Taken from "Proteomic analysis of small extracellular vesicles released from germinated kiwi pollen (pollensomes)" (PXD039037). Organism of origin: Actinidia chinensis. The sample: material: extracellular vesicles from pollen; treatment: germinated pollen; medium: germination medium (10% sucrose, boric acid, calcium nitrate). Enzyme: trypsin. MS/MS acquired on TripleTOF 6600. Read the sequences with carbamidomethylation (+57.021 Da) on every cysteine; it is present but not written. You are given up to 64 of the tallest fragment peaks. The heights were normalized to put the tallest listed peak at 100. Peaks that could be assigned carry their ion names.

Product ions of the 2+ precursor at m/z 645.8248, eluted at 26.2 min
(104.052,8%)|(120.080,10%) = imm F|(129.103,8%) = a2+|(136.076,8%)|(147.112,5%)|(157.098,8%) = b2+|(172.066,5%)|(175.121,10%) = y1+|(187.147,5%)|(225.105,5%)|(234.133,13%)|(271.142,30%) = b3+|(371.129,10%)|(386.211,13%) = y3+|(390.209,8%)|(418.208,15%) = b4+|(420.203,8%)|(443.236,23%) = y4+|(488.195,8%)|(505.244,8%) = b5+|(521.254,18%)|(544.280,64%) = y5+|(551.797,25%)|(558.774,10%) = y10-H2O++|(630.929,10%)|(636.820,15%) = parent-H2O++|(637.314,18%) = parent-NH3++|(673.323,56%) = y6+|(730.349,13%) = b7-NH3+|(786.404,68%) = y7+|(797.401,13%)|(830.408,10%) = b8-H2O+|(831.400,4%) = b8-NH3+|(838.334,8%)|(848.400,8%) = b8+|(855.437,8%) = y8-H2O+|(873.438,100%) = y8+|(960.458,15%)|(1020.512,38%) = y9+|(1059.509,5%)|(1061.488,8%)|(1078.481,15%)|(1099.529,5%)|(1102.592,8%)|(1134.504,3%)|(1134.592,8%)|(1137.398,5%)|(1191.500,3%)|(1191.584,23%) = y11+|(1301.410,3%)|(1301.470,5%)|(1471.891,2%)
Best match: VGNFSLETGPNR
Certainty: 99%
PTMs: none
Molecular formula: C55H87N17O19
Calculated mass: 1289.6364 Da
Species: Actinidia chinensis